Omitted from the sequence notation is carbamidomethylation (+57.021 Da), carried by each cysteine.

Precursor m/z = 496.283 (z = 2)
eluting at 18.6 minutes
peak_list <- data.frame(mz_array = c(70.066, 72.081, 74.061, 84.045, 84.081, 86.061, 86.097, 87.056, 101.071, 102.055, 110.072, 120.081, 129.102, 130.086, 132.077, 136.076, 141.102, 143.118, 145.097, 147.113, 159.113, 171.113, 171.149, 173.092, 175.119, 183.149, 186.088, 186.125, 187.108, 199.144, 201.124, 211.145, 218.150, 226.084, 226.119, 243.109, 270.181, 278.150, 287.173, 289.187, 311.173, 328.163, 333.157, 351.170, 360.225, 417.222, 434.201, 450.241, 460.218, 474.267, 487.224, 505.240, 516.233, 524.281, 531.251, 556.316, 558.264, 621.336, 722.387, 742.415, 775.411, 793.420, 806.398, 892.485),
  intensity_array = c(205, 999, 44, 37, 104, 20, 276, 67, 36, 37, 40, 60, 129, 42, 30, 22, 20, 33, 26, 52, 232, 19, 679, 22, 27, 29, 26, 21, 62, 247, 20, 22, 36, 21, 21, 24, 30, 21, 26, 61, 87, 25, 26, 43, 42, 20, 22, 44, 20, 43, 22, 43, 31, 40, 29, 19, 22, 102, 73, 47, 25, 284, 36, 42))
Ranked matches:
* VVATFNAAAK | 0.99
Modifications: none; Matched intensity: 68%; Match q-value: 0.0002; Protein: PTS system, glucitol/sorbitol-specific, IIBC component (srlE, B0M9P6); Protein positions: 176-185
Assignments:
V immonium 72.08
a2 171.15
y8 793.42
b2 199.14
y1-H2O 129.10
K-NH3 immonium 84.08
y6 621.34
y6^2 311.17
y7 722.39
N immonium 87.06
y3 289.19
F immonium 120.08
y1 147.11
T immonium 74.06
y5 474.27
y4 360.23
y9 892.49
y1-NH3 130.09
y2 218.15
int. VA-CO 143.12
b3 270.18
int. NA 186.09
int. FNA 333.16
int. AT-CO 145.10
int. NAAA 328.16
y8-H2O 775.41
int. AT 173.09
int. ATFN 434.20
y2-NH3 201.12
int. VA 171.11

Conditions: Species in the dataset: Anaerostipes caccae and Pseudoramibacter alactolyticus. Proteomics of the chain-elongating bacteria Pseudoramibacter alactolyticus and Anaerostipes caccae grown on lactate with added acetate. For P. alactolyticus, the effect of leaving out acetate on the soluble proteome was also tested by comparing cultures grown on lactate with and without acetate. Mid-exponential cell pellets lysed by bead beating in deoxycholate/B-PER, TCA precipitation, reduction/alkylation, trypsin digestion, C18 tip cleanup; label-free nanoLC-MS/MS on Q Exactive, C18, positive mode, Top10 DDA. Sample conditions: material: cells; time: mid-exponential phase. Enzyme used for proteolysis: trypsin. Tandem mass spectra were obtained on Q Exactive by means of HCD fragmentation.